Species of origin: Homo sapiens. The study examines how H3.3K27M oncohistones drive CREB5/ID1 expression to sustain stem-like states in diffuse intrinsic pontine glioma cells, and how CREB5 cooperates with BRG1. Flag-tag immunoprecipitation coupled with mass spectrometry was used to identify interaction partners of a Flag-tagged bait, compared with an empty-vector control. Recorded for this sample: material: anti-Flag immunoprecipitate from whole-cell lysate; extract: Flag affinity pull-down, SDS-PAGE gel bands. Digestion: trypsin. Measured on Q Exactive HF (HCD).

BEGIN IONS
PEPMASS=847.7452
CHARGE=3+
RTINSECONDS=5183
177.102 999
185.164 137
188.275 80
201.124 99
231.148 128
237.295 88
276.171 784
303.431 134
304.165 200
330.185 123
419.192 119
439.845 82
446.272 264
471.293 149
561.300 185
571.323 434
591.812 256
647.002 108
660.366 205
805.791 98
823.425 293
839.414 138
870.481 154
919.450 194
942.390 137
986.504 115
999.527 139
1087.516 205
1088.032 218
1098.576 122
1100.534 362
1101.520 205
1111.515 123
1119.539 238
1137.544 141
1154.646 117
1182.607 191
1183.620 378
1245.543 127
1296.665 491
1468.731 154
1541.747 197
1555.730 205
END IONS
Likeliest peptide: [+57.0215]-FVDGLM[+15.9949]IHSGDPVNYYVDTAVR
Posterior probability: 35%
Alternatives: none of these, 65%
Labelled peaks:
- 177.102: a1
- 276.171: a2
- 304.165: b2
- 419.192: b3
- 446.272: y4
- 561.300: y5
- 660.366: y6
- 823.425: y7
- 986.504: y8
- 1100.534: y9
- 1119.539: y20++
- 1245.543: b11
- 1296.665: y11
- 1468.731: y13
- 1555.730: b14